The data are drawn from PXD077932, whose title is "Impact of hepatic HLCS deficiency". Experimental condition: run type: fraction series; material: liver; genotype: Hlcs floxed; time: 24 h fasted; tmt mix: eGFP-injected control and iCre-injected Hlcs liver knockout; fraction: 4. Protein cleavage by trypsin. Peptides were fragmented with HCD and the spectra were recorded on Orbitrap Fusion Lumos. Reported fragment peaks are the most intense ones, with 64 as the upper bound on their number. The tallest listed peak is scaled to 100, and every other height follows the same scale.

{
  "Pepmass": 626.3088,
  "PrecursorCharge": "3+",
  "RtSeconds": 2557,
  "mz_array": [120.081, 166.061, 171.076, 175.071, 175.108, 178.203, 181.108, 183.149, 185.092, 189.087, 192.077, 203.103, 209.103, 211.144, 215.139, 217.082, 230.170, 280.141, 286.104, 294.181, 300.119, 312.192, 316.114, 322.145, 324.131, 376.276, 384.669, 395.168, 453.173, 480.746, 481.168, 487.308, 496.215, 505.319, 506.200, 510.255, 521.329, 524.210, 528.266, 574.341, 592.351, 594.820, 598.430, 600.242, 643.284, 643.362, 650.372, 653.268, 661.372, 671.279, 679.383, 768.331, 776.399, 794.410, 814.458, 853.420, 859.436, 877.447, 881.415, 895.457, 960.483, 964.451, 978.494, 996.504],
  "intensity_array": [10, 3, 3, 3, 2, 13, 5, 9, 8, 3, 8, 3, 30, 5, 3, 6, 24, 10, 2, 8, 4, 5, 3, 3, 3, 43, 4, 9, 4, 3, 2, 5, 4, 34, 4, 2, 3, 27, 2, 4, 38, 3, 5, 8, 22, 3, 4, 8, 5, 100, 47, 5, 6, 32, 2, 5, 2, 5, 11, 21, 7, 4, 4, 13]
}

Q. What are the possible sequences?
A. AHADEFPLTTDSSEK(tmt), 0.99

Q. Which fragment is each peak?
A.
376.276	y1+ +K(tmt)
505.319	y2+ +E
592.351	y3+ +S
679.383	y4+ +S
794.410	y5+ +D
895.457	y6+ +T
996.504	y7+ +T
209.103	b2+ +AH
280.141	b3+ +A
395.168	b4+ +D
524.210	b5+ +E
671.279	b6+ +F
768.331	b7+ +P
384.669	b7++
881.415	b8+ +L
643.284	b12++
487.308	y2-H2O+
574.341	y3-H2O+
661.372	y4-H2O+
776.399	y5-H2O+
877.447	y6-H2O+
978.494	y7-H2O+
594.820	y9-H2O++
506.200	b5-H2O+
653.268	b6-H2O+
964.451	b9-H2O+
181.108	a2+
496.215	a5+
853.420	a8+
175.071	SS internal
175.108	TT-CO internal
183.149	PL-CO internal
185.092	TT-H2O internal
189.087	TD-CO internal
203.103	TT internal
211.144	PL internal
215.139	LT internal
217.082	TD internal
294.181	PLT-H2O internal
312.192	PLT internal
316.114	ADE internal
324.131	HAD internal
453.173	HADE internal
528.266	PLTTD internal
120.081	imm. F
230.170	tag ion

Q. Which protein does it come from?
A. Metalloreductase STEAP4 (Steap4, Q923B6), residues 4 to 18.